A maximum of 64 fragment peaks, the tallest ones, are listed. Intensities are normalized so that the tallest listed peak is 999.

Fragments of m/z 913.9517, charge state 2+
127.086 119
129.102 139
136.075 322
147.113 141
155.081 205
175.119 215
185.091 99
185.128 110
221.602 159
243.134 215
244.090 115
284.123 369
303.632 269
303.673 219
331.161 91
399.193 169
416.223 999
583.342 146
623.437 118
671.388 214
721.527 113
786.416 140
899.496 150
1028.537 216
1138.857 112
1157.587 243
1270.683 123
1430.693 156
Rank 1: GPELC(cam)LEELDAAIPGSR (confident, 99%)
Modified residues: carbamidomethylation on C5; Monoisotopic mass: 1825.8880 Da; Intensity explained: 64%; Backbone bonds with an ion: 11 of 16; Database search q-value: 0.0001; From protein: Kinesin-like protein KIF7 (KIF7, Q2M1P5); Location: 663-679; Residues the ladder does not order: G1-P2, A11-I13, P14-S16
Fragment ions: 175.119 y1, 416.223 y4, 671.388 y7, 786.416 y8, 899.496 y9, 1028.537 y10, 1157.587 y11, 1270.683 y12, 1430.693 y13, 155.081 b2, 284.123 b3, 399.193 y4-NH3, 127.086 a2, 185.128 int. AI, 243.134 int. EL

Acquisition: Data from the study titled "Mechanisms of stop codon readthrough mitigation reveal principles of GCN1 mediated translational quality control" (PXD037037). The study covers Caenorhabditis elegans and Homo sapiens. Digestion of the proteins employed trypsin. Fragmentation: HCD; instrument: Q Exactive HF.